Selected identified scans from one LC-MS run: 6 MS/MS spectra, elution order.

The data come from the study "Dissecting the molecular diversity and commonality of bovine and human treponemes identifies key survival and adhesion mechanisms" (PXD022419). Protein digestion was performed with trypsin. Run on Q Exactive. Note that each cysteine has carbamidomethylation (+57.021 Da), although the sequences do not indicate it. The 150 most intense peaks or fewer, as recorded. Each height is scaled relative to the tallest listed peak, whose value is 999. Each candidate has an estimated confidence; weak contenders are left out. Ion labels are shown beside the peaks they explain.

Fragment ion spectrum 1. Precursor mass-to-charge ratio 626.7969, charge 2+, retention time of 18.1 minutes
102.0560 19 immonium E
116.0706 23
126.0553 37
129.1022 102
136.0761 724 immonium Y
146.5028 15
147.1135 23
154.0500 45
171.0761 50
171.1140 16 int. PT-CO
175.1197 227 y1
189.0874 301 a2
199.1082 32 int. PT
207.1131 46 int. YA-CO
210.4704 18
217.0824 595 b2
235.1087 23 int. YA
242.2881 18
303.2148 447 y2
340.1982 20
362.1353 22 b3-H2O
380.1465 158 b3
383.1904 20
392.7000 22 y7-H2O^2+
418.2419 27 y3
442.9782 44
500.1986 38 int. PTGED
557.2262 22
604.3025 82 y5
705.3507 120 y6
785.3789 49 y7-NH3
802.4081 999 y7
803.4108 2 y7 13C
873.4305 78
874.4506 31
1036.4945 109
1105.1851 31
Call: SEYAPTGEDKR, 99%

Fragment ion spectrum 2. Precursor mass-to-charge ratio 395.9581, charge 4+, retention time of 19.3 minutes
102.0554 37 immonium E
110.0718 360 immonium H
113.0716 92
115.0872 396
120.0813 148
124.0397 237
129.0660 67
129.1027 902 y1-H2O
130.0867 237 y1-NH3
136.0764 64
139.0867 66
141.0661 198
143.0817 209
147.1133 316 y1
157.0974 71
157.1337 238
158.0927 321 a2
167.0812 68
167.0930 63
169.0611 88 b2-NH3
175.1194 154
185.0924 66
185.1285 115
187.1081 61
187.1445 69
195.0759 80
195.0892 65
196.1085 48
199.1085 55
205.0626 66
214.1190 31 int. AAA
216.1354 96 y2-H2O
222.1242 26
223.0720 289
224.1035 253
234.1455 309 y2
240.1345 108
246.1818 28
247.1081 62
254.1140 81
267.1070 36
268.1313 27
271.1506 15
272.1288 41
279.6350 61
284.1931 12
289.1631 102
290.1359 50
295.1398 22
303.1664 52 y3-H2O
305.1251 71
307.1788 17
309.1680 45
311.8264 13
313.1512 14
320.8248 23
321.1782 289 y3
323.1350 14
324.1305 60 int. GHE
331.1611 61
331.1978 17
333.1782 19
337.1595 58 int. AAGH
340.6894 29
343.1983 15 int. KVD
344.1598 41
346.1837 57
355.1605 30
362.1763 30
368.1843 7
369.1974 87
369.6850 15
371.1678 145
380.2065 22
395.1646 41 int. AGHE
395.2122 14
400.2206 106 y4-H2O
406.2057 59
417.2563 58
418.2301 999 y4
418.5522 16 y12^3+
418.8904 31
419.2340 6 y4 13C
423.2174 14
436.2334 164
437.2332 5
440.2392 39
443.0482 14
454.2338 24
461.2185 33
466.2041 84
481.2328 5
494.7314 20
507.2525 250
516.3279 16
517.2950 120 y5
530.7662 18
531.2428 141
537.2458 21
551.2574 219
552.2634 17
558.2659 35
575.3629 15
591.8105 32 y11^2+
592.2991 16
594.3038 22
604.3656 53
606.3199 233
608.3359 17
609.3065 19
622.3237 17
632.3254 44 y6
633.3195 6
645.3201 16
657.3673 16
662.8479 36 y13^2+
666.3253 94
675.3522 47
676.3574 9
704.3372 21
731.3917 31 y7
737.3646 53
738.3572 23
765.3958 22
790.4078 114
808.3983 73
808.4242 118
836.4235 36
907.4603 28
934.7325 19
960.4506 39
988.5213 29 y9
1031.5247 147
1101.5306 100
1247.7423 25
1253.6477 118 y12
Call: NAAAAGHEKVDVPSSK, 99%

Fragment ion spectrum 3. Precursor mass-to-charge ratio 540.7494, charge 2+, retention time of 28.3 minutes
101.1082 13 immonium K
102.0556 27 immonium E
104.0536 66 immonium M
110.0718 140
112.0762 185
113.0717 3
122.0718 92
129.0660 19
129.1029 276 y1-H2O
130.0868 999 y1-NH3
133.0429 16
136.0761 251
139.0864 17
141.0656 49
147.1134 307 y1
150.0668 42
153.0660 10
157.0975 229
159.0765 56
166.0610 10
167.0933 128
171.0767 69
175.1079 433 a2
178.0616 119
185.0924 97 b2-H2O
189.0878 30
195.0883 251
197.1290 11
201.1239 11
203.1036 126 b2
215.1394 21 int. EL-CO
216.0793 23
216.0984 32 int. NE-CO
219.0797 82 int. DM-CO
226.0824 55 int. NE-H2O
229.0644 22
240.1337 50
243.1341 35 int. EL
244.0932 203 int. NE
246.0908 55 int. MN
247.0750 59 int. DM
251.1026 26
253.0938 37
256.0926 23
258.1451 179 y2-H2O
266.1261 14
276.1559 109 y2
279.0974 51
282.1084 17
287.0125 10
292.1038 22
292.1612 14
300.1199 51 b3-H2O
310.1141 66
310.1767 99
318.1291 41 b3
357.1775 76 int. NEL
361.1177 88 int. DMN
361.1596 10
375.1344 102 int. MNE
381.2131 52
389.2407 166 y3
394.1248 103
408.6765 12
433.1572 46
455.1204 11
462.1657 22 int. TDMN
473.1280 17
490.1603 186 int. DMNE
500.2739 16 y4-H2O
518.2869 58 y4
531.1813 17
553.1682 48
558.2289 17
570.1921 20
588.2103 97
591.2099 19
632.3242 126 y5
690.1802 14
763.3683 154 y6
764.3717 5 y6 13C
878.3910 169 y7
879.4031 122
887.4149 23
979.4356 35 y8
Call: TTDMNELEK, 99%

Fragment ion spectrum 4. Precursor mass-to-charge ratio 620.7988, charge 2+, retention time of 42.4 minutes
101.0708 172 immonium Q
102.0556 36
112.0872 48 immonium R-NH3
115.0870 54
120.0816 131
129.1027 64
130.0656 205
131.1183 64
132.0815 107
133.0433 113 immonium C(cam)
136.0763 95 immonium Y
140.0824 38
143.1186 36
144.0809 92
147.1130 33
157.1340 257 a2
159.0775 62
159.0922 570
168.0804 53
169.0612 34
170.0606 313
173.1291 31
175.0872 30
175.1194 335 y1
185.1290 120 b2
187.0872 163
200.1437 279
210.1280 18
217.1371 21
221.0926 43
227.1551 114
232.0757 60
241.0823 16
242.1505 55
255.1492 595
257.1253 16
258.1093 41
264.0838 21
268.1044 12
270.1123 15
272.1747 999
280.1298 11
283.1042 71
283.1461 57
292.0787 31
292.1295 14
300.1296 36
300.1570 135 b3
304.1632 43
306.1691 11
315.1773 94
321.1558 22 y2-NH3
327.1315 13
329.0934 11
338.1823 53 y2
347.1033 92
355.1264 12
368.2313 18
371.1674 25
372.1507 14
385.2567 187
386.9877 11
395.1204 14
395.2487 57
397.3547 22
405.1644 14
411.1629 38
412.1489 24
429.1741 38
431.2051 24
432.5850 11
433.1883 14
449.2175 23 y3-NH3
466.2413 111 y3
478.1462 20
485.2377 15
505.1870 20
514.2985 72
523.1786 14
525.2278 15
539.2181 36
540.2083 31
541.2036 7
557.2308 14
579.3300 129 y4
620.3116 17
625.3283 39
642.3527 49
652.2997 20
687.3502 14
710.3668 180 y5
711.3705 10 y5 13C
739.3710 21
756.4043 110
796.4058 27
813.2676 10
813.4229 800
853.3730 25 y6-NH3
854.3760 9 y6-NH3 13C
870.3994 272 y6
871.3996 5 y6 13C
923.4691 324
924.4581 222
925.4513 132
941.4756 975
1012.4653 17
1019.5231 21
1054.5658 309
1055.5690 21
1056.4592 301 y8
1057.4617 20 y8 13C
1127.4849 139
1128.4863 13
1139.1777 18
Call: LADACMIQYR, 99%

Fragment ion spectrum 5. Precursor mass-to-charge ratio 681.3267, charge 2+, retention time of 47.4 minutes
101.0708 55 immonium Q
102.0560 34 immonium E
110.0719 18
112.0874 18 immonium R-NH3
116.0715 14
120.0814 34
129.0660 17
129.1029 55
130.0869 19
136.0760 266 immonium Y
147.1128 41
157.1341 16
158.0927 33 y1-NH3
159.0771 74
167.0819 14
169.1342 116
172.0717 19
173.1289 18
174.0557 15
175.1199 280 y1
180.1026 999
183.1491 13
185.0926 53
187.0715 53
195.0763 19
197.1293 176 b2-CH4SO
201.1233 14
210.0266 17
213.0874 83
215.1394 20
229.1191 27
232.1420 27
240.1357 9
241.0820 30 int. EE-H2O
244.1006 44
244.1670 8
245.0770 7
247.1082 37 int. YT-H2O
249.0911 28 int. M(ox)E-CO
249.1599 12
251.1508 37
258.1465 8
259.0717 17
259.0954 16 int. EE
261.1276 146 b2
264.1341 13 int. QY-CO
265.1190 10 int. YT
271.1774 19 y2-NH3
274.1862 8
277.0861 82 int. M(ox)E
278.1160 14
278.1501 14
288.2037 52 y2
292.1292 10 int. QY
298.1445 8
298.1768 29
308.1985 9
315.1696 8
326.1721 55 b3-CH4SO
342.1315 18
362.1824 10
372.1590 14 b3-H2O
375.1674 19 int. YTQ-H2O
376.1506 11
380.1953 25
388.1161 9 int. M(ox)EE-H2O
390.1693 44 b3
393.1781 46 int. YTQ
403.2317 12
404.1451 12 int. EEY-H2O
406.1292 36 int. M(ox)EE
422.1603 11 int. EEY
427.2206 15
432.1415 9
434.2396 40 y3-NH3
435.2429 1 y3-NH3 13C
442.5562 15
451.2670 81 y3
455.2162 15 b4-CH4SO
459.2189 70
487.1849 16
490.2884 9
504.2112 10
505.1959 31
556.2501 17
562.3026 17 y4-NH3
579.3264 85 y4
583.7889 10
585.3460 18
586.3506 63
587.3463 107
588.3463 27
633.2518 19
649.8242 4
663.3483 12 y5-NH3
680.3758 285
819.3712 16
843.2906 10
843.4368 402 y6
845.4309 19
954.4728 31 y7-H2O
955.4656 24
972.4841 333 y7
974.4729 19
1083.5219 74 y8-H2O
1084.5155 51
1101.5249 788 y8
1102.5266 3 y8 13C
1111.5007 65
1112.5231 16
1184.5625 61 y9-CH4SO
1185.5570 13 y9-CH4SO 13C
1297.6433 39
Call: LM(ox)EEYTQYLR, 99%

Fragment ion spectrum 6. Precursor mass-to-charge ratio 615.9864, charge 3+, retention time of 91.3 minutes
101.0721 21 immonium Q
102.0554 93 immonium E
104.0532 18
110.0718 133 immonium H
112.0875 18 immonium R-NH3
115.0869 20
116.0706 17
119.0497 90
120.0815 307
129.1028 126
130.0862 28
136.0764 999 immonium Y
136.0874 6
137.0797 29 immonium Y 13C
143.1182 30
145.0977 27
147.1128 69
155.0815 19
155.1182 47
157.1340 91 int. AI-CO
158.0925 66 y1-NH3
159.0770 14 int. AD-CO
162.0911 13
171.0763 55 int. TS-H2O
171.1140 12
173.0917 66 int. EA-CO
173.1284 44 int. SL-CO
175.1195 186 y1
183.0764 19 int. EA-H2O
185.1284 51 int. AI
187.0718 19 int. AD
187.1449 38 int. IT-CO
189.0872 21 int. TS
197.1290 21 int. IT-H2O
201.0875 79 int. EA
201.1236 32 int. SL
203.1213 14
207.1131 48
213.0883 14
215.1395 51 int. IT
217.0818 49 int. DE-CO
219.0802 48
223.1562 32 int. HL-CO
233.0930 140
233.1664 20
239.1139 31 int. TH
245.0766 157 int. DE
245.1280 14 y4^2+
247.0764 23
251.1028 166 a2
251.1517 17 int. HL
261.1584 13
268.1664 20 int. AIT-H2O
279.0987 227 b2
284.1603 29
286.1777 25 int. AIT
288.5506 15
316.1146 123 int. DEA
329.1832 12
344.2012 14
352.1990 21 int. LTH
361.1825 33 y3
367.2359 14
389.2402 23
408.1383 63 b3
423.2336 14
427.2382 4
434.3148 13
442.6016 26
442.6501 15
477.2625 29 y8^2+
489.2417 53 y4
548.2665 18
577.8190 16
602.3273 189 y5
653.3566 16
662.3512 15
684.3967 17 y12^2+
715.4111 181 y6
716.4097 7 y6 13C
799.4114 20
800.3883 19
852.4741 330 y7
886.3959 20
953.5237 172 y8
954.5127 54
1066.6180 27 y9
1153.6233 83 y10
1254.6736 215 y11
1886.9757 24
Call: YDEAITSLTHLLQADR, 99%